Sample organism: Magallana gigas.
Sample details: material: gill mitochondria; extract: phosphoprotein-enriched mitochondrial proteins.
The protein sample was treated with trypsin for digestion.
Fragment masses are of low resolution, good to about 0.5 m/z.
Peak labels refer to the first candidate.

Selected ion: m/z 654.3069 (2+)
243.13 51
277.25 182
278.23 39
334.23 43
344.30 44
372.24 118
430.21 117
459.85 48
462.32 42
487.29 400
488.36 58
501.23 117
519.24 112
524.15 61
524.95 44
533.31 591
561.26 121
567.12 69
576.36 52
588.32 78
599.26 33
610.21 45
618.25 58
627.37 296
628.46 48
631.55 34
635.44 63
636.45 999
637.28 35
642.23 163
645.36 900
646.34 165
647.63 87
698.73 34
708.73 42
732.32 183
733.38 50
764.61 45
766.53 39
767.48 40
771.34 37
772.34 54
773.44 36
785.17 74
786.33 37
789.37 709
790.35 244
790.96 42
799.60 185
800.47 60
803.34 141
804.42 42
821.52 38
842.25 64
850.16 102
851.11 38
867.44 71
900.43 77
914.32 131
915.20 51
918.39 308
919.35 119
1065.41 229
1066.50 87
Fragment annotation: 243.13: b2, 372.24: b3-H2O, 430.21: y4, 459.85: y10 2+, 487.29: y5, 488.36: y5 M+1, 501.23: b4-H2O, 519.24: b4, 533.31: y11 2+, 576.36: b5, 588.32: y6, 627.37: y7-H2O, 628.46: y7-H2O M+1, 732.32: y8, 733.38: y8 M+1, 771.34: y9-H2O, 772.34: y9-NH3, 789.37: y9, 790.35: y9 M+1, 803.34: b8-H2O, 804.42: b8-H2O M+1, 900.43: y10-H2O, 918.39: y10, 919.35: y10 M+1, 1065.41: y11, 1066.50: y11 M+1
Candidates, best first: {"ELFEGSGTGPGEK": 0.99}
Calculated monoisotopic mass: 1306.6041 Da
Matched intensity: 50%
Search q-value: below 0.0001
Observed mass: 1306.599 Da
Order taken from the database: E1-L2, S6-G7, P10-K13